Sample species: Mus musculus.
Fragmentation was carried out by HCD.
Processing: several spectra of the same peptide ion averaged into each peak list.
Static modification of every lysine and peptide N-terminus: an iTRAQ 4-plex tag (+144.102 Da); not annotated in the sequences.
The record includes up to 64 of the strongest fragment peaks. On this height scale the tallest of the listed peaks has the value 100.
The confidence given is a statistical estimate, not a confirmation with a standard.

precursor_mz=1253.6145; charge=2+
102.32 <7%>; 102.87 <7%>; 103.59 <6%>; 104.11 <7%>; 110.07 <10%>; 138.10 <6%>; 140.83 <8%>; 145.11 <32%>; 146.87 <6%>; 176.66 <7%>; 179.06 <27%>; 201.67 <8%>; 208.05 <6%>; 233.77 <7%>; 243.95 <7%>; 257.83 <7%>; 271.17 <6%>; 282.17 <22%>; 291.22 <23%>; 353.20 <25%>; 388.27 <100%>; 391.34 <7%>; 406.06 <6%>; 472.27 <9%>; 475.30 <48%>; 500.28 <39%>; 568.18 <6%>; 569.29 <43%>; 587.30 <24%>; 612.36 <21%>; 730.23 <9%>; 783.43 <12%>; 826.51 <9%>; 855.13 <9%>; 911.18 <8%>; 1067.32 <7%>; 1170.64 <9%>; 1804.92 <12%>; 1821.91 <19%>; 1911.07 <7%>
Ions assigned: 291.22 [y1 +K]; 388.27 [y2 +P]; 475.30 [y3 +S]; 612.36 [y4 +H]; 282.17 [b1 +H]; 353.20 [b2 +A]; 500.28 [b3 +F]; 587.30 [b4 +S]; 783.43 [b6 +PV]; 569.29 [b4-H2O]; 472.27 [a3]; 110.07 [Imm-H]; 145.11 [whole tag]
Candidate: HAFSPVAS(+79.97)VESASGETLHSPK
Probability: 55%
Other candidates: HAFSPVASVES(+79.97)ASGETLHSPK, probability 40%
The doubt is over which residue is modified.
Protein match: Alpha-2-HS-glycoprotein (Ahsg, P29699)
Residues: 302-322